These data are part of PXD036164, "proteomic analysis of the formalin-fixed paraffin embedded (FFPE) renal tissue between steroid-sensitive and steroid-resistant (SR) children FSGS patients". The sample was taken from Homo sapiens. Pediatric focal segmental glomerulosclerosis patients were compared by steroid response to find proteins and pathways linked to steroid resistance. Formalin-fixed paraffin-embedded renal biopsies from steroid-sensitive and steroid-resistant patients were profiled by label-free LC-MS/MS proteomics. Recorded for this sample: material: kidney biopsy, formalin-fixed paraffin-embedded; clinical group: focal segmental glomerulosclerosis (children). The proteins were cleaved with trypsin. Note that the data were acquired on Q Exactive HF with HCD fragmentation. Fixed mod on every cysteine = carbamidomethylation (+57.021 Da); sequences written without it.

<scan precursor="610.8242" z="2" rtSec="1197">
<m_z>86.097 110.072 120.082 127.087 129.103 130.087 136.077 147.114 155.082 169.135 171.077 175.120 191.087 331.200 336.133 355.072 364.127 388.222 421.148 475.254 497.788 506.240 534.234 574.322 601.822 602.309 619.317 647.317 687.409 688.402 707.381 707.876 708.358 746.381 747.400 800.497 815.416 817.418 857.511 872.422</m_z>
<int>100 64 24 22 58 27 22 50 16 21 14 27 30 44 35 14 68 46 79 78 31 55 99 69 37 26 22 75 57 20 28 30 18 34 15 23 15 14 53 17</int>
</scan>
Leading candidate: [-17.0265]-QDHGLIVSGPSK (confidence 99%)
Modified residues: cyclisation to pyroglutamate on the N-terminus
Molecular formula: C53H85N15O18
Calculated mass: 1219.6197 Da
Error: +11.6 ppm
Explained intensity: 81%
Bonds covered: 9 of 11
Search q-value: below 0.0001
Protein match: Cadherin-16 (CDH16, O75309)
Species: Homo sapiens
Fragment annotation:
* 86.097 = Imm-L/I
* 110.072 = Imm-H
* 127.087 = internal GP-CO
* 129.103 = y1-H2O+
* 130.087 = y1-NH3+
* 147.114 = y1+
* 155.082 = internal GP
* 331.200 = y3+
* 336.133 = a3+
* 364.127 = b3+
* 388.222 = y4+
* 421.148 = b4+
* 475.254 = y5+
* 497.788 = y10++
* 506.240 = a5+
* 534.234 = b5+
* 574.322 = y6+
* 601.822 = p-H2O++
* 602.309 = p-NH3++
* 647.317 = b6+
* 687.409 = y7+
* 746.381 = b7+
* 800.497 = y8+
* 815.416 = b8-H2O+
* 857.511 = y9+
* 872.422 = b9-H2O+